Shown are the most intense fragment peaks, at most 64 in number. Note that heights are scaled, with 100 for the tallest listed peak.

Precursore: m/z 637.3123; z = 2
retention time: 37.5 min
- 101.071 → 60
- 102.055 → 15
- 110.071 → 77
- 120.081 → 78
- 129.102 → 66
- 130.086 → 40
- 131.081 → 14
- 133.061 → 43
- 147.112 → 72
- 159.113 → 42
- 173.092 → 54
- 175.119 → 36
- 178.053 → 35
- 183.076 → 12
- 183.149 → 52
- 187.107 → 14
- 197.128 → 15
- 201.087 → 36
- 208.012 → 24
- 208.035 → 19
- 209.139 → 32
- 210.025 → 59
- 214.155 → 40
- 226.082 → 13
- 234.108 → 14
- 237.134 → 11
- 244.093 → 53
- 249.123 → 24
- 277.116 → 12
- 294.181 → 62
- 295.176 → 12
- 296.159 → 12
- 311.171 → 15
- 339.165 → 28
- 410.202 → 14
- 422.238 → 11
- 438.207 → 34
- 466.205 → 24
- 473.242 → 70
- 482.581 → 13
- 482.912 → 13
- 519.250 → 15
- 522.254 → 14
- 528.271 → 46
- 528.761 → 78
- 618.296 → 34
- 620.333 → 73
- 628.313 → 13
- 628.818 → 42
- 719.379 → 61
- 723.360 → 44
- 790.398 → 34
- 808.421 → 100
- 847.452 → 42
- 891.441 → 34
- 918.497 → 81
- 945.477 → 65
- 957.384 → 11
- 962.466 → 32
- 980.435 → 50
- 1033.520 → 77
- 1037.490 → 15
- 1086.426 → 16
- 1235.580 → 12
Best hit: AEQHGDLTGAFK (confidence 99%)
Modifications: none
Molecular formula: C55H84N16O19
Precursor mass error: +0.1 ppm
Share of listed intensity explained: 45%
From protein: Protein GrpE (grpE, A0A9R0P7P7)
Observed mass: 1272.610 Da
Order not fixed by the main ion series: A1-E2, G5-T8, G9-A10
Explained peaks: imm(Q) 101.071, imm(E) 102.055, imm(H) 110.071, imm(F) 120.081, y1-H2O 129.102, y1-NH3 130.086, y1 147.112, a2 173.092, b2-H2O 183.076, b2 201.087, y2 294.181, y4 422.238, a4 438.207, b4 466.205, y9(2+) 473.242, y10-H2O(2+) 528.271, y10-NH3(2+) 528.761, parent-H2O(2+) 628.313, y8 808.421, y9 945.477, b10 980.435

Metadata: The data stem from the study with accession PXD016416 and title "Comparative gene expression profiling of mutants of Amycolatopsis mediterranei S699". Origin (species): Amycolatopsis mediterranei S699. Proteins were digested with trypsin. The data come from Q Exactive.